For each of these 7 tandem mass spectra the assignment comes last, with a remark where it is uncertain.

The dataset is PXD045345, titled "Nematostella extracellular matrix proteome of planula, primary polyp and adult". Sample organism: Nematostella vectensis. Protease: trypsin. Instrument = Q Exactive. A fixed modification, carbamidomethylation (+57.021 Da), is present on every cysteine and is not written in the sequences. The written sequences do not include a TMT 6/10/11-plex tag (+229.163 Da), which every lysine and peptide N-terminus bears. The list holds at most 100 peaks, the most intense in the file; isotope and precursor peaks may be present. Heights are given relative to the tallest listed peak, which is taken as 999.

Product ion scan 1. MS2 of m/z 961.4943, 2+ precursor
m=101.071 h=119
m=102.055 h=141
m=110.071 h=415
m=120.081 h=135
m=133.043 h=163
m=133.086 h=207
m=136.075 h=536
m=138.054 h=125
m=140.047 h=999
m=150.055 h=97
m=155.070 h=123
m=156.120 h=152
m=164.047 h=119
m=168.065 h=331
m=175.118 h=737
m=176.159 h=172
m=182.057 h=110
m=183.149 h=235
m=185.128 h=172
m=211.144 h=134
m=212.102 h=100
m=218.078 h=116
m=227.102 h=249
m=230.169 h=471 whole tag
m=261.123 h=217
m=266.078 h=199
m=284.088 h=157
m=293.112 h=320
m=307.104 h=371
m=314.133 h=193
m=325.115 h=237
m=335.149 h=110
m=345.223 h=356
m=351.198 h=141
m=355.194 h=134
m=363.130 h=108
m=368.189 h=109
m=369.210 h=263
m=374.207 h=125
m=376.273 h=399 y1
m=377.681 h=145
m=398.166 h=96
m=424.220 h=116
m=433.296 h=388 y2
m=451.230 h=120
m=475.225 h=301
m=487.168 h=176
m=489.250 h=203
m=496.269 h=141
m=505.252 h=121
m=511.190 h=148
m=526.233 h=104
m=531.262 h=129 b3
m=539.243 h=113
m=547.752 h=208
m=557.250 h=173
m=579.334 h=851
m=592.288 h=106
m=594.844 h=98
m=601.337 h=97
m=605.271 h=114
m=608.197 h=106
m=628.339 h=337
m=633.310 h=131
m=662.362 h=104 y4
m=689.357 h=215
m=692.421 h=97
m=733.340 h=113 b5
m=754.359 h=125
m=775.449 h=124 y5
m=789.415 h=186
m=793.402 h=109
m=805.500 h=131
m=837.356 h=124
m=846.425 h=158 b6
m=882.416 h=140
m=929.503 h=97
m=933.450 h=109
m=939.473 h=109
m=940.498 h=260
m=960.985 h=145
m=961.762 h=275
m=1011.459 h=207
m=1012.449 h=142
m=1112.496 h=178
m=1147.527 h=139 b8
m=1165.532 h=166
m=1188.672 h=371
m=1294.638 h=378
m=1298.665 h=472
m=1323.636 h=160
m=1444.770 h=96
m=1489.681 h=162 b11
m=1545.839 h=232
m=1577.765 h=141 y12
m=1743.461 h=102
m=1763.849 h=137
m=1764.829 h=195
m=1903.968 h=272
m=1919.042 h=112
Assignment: DGQ[Deamidated]AMLWDLNDGK 0.70

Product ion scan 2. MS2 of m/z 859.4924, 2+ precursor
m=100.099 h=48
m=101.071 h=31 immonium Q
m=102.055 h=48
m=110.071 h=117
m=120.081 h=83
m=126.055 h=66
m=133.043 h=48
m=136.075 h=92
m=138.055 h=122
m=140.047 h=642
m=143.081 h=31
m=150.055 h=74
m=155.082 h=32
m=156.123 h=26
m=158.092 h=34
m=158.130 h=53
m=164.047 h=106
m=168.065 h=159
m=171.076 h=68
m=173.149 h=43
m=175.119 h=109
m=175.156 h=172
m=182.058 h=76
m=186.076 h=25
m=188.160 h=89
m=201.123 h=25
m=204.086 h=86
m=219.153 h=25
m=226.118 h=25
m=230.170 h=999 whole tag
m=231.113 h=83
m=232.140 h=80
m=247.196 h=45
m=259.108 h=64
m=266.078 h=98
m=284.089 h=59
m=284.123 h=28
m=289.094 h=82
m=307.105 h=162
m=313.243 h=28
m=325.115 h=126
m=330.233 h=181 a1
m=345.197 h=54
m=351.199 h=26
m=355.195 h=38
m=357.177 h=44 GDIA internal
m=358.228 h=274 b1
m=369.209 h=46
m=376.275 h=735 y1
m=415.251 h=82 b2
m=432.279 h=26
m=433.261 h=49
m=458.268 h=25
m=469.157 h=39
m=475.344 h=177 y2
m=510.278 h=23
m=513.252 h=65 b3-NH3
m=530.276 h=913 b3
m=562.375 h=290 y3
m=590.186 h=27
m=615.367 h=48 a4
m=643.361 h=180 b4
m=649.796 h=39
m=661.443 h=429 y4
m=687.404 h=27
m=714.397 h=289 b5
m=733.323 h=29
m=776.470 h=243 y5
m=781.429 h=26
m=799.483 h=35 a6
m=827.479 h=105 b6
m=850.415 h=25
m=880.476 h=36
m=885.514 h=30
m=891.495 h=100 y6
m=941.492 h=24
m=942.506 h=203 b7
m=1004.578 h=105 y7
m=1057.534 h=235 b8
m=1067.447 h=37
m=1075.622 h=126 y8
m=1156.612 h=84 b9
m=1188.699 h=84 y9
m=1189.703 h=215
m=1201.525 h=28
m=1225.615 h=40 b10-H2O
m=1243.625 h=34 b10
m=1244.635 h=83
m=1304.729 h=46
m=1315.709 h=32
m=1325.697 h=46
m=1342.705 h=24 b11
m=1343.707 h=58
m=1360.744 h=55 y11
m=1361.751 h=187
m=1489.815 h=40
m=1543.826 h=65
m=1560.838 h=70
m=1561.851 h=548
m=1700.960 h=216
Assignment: QGDIAIDDVSVK 0.99
Bonds covered: 11 of 11

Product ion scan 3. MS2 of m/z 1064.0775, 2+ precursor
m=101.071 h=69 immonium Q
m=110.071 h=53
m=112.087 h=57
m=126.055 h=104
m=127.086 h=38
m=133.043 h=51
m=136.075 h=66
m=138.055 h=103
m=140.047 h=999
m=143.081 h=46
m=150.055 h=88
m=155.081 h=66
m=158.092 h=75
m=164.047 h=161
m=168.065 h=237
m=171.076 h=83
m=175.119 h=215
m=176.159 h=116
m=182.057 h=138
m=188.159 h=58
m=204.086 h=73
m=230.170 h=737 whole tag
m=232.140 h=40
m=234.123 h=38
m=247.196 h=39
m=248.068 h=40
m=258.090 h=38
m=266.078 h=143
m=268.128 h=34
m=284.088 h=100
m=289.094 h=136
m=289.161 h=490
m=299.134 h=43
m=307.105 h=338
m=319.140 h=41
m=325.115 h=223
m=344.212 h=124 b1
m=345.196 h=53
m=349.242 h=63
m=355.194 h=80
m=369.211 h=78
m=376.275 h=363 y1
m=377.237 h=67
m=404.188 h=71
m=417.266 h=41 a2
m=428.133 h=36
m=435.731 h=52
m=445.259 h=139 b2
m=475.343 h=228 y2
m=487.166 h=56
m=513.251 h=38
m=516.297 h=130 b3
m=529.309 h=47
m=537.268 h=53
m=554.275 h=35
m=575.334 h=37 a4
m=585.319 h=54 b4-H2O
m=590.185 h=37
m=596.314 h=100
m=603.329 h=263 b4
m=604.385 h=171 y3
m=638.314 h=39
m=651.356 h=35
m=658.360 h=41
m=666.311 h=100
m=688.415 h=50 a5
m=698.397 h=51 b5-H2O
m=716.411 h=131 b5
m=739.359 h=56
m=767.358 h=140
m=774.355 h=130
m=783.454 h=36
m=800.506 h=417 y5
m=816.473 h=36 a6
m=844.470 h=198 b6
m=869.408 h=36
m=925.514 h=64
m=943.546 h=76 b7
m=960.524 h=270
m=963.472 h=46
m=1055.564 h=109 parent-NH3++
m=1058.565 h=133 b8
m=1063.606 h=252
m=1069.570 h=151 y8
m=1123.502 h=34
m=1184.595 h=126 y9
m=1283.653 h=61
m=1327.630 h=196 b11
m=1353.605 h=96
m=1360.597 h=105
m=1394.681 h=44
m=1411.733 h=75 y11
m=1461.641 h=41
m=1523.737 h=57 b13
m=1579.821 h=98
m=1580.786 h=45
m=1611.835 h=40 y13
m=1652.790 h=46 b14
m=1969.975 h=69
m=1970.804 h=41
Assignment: NTASIQVDGN[Ammonia-loss]DPVEVK 0.40

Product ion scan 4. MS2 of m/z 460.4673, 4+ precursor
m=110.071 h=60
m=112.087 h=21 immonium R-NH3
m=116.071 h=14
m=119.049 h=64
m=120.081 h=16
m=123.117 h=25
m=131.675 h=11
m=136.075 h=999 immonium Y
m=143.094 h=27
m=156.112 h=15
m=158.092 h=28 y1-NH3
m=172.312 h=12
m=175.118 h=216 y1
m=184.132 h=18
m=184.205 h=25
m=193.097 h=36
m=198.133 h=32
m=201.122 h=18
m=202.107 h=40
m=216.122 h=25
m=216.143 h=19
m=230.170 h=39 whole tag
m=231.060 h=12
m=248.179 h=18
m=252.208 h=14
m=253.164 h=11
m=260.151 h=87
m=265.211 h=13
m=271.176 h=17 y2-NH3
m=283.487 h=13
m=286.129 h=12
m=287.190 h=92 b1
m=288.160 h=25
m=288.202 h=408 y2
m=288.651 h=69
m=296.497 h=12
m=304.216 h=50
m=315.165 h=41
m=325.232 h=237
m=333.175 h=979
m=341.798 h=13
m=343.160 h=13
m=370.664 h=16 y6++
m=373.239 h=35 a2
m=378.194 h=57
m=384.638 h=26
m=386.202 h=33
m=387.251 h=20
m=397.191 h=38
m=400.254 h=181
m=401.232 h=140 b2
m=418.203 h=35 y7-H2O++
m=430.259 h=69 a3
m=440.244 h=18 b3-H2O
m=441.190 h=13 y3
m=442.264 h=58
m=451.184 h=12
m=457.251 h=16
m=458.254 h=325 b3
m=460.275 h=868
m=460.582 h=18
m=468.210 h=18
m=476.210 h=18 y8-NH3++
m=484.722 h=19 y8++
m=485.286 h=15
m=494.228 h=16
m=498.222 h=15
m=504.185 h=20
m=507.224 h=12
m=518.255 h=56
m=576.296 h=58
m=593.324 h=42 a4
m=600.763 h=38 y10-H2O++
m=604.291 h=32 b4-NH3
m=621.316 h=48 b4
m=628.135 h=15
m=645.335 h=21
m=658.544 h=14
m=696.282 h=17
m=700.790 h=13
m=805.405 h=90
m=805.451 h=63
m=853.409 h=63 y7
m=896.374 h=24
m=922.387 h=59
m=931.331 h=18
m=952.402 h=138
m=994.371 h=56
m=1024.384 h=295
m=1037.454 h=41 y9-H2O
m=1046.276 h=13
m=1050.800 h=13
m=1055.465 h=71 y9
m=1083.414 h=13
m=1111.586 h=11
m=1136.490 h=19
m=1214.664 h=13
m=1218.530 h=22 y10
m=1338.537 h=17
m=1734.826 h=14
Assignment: GNGYYSDIAIDDIR and a potassium ion in place of a proton (+37.956 Da), position not fixed by the fragments 0.90

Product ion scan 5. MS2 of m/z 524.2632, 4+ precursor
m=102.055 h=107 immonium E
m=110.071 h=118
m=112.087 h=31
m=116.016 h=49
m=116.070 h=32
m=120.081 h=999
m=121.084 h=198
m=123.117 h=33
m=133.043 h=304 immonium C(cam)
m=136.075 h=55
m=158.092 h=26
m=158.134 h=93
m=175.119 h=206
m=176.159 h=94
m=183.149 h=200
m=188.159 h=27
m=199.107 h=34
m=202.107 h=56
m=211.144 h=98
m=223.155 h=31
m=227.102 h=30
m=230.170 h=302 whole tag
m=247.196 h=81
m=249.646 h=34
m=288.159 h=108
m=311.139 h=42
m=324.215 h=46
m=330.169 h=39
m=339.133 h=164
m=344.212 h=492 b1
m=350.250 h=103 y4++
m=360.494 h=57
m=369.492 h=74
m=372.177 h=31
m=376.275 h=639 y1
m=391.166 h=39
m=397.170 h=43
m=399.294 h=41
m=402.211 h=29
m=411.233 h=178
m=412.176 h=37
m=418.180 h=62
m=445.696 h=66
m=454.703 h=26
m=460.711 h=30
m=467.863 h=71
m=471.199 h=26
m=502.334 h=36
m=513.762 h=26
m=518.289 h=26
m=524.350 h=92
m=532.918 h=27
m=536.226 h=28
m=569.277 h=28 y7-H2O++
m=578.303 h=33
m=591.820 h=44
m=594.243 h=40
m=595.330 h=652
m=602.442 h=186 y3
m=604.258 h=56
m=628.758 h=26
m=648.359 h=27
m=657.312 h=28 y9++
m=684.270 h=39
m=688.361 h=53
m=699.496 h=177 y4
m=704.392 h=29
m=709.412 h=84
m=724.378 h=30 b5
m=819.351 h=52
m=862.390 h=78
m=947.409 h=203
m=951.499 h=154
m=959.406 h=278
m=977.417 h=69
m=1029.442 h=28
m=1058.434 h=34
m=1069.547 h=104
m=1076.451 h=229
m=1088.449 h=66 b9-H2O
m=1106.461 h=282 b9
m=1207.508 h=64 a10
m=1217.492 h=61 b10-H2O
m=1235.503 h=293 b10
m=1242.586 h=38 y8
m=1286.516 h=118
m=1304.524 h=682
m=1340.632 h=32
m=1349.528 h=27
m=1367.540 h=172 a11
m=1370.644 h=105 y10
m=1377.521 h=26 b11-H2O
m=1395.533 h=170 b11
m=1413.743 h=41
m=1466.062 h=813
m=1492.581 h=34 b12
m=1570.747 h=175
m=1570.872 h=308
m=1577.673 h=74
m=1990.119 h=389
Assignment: NPGPEGASEECPLLK + a calcium ion in place of two protons (+37.947 Da) (site open) 0.90

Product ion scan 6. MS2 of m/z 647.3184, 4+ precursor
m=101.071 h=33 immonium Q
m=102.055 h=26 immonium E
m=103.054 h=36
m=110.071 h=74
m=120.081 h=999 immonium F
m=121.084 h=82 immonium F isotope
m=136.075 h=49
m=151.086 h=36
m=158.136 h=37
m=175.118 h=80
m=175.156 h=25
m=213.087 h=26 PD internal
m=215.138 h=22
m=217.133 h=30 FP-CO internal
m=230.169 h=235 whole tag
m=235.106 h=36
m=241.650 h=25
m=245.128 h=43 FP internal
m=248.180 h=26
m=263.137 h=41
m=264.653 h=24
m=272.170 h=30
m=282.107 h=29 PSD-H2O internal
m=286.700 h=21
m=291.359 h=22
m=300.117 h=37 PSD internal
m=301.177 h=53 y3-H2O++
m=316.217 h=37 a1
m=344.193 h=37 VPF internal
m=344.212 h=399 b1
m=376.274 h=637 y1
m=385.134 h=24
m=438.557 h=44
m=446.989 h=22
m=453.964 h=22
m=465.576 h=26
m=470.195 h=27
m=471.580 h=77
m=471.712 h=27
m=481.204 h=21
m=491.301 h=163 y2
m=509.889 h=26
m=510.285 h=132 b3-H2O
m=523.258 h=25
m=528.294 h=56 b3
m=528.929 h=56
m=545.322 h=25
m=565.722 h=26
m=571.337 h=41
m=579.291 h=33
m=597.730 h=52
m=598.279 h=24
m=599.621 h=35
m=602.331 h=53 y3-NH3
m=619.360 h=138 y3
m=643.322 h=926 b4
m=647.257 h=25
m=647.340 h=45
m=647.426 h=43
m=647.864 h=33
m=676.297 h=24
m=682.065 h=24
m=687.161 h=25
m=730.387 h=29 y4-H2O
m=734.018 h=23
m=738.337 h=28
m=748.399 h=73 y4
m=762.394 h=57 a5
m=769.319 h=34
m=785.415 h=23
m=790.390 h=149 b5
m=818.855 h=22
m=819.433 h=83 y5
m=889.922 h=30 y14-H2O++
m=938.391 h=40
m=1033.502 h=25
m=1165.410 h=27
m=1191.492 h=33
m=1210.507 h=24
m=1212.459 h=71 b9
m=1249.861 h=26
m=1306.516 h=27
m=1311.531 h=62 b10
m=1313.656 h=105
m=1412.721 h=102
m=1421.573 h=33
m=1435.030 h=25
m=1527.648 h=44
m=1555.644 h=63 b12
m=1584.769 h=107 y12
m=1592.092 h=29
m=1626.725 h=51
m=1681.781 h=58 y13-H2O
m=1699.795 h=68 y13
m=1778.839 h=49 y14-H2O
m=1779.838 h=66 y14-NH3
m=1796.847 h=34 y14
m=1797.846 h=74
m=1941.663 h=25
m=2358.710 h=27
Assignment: NPSDFPDGDVPFVIAEQDK with a potassium ion in place of a proton (+37.956 Da); the site is not settled 0.90

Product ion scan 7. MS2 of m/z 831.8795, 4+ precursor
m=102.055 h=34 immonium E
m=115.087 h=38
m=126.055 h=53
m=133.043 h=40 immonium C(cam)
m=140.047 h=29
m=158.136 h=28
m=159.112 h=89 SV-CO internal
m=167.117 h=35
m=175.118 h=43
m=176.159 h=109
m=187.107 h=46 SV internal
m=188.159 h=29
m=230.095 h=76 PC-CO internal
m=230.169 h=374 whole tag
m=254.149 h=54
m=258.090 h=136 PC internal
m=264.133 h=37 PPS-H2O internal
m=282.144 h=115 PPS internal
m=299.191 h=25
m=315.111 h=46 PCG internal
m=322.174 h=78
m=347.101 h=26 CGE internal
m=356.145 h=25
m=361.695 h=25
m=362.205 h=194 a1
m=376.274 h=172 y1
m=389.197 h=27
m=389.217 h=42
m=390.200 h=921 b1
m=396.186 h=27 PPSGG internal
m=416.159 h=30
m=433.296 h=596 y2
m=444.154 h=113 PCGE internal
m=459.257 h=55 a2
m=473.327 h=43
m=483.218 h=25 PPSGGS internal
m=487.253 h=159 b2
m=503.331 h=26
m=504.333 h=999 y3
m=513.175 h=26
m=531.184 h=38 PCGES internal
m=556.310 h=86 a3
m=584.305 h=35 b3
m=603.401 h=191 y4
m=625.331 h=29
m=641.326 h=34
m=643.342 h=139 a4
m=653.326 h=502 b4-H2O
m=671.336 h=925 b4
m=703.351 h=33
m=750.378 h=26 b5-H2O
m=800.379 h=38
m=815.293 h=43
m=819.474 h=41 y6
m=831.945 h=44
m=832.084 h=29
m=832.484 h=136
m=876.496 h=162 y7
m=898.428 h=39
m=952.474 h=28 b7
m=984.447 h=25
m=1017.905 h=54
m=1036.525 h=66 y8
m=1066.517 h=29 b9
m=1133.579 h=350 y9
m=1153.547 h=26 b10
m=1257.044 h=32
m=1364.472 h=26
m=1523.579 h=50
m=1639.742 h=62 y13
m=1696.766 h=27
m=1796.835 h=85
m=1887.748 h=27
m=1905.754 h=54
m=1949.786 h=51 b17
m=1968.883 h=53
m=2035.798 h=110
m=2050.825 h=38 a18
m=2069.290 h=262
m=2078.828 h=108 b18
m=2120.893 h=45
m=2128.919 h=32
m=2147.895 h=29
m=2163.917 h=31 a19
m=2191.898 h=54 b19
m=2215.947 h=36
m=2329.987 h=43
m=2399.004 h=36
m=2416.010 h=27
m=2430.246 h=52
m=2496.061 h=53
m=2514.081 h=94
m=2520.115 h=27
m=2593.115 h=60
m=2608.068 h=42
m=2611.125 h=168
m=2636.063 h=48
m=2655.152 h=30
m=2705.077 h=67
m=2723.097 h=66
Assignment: CPPSPPSGGSCGDVTPEEIPCGESVAGK and a potassium ion in place of a proton (+37.956 Da), position not fixed by the fragments 0.90